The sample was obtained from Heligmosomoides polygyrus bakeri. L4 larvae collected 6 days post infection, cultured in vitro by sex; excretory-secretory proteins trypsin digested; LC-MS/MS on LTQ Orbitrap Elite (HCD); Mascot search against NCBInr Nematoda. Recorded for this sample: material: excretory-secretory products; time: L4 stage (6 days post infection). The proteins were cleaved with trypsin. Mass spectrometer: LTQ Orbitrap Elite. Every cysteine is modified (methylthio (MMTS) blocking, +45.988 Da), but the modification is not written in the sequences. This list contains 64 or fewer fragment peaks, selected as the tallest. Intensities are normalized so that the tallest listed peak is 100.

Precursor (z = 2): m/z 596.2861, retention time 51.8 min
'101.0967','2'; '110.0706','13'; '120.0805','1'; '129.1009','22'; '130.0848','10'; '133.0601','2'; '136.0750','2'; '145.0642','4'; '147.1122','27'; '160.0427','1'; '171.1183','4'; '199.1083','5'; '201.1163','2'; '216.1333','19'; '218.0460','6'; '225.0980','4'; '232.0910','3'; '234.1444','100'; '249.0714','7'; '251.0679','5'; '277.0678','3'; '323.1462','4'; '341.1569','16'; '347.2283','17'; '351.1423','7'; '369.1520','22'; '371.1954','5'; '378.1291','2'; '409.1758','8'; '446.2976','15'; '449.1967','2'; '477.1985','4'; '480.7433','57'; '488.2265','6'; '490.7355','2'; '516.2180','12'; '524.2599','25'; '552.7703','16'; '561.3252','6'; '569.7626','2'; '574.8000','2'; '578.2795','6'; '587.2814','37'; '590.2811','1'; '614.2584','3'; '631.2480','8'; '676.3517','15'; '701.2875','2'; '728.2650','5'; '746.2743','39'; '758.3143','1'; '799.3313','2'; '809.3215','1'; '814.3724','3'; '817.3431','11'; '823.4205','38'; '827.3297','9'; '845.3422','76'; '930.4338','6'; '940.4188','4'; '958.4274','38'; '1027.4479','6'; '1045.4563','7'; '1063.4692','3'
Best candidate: SGSHFDDVISK
Confidence: near certain, 99%
Alternatives: -
Formula: C51H78N14O19; Theoretical neutral mass: 1190.5568 Da; Precursor error: +0.7 ppm; Share of listed intensity explained: 89%; Backbone bonds with an ion: 10 of 10; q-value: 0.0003; Measured neutral mass: 1190.558 Da; Residues the ladder does not order: none
Marked peaks: 110.0706: imm. H | 120.0805: imm. F | 129.1009: y1-H2O | 130.0848: y1-NH3 | 147.1122: y1 | 216.1333: y2-H2O | 225.0980: int(SH) | 232.0910: b3 | 234.1444: y2 | 341.1569: a4 | 347.2283: y3 | 351.1423: b4-H2O | 369.1520: b4 | 378.1291: int(FDD) | 446.2976: y4 | 477.1985: int(FDDV) | 480.7433: y8++ | 488.2265: a5 | 516.2180: b5 | 524.2599: y9++ | 552.7703: y10++ | 561.3252: y5 | 587.2814: precursor-H2O++ | 631.2480: b6 | 676.3517: y6 | 728.2650: b7-H2O | 746.2743: b7 | 817.3431: a8 | 823.4205: y7 | 827.3297: b8-H2O | 845.3422: b8 | 930.4338: a9 | 940.4188: b9-H2O | 958.4274: b9 | 1027.4479: b10-H2O | 1045.4563: b10